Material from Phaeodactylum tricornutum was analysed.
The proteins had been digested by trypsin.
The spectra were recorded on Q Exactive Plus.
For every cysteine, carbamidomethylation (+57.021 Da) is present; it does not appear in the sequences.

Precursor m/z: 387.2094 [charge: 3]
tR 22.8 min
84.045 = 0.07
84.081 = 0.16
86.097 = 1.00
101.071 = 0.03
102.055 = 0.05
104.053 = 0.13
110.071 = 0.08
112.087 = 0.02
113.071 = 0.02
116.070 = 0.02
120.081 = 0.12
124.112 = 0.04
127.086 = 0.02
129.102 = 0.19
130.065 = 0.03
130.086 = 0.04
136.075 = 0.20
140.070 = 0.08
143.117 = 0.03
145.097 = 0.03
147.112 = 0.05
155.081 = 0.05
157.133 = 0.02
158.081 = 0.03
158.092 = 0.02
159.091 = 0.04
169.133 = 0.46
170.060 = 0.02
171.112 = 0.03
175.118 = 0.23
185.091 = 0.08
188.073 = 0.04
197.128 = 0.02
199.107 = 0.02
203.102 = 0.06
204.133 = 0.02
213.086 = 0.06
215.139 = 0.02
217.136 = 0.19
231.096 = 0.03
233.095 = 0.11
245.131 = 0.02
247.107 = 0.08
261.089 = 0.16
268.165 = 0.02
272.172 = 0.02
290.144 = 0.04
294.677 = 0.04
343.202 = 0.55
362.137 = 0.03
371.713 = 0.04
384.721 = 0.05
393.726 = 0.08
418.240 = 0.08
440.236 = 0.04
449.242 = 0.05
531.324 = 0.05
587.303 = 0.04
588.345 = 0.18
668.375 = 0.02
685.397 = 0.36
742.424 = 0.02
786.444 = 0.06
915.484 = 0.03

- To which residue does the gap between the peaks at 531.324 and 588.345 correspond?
  Taking the difference yields 57.021, in agreement with glycine (G), residue mass 57.021.

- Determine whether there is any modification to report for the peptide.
  None to report.

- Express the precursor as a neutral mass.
  Result 1158.606 Da; calc: (m/z − 1.00728) × 3.

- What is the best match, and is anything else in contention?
  LMETPGLKDR
Conf.: near certain, 99%

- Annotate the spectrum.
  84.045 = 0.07 [Imm-E-H2O]
84.081 = 0.16 [Imm-K-NH3]
86.097 = 1.00 [Imm-L/I]
101.071 = 0.03 [?]
102.055 = 0.05 [Imm-E]
104.053 = 0.13 [Imm-M]
110.071 = 0.08 [?]
112.087 = 0.02 [Imm-R-NH3]
113.071 = 0.02 [?]
116.070 = 0.02 [?]
120.081 = 0.12 [?]
124.112 = 0.04 [?]
127.086 = 0.02 [int. PG-CO]
129.102 = 0.19 [?]
130.065 = 0.03 [?]
130.086 = 0.04 [?]
136.075 = 0.20 [?]
140.070 = 0.08 [?]
143.117 = 0.03 [int. GL-CO]
145.097 = 0.03 [?]
147.112 = 0.05 [?]
155.081 = 0.05 [int. PG]
157.133 = 0.02 [?]
158.081 = 0.03 [?]
158.092 = 0.02 [y1-NH3+]
159.091 = 0.04 [?]
169.133 = 0.46 [?]
170.060 = 0.02 [?]
171.112 = 0.03 [int. GL]
175.118 = 0.23 [y1+]
185.091 = 0.08 [?]
188.073 = 0.04 [?]
197.128 = 0.02 [?]
199.107 = 0.02 [int. TP]
203.102 = 0.06 [int. ET-CO]
204.133 = 0.02 [?]
213.086 = 0.06 [int. ET-H2O]
215.139 = 0.02 [?]
217.136 = 0.19 [a2+]
231.096 = 0.03 [int. ET]
233.095 = 0.11 [int. ME-CO]
245.131 = 0.02 [b2+]
247.107 = 0.08 [?]
261.089 = 0.16 [int. ME]
268.165 = 0.02 [int. PGL]
272.172 = 0.02 [?]
290.144 = 0.04 [y2+]
294.677 = 0.04 [y5++]
343.202 = 0.55 [y6++]
362.137 = 0.03 [int. MET]
371.713 = 0.04 [?]
384.721 = 0.05 [y7-H2O++]
393.726 = 0.08 [y7++]
418.240 = 0.08 [y3+]
440.236 = 0.04 [?]
449.242 = 0.05 [y8-H2O++]
531.324 = 0.05 [y4+]
587.303 = 0.04 [?]
588.345 = 0.18 [y5+]
668.375 = 0.02 [y6-NH3+]
685.397 = 0.36 [y6+]
742.424 = 0.02 [?]
786.444 = 0.06 [y7+]
915.484 = 0.03 [y8+]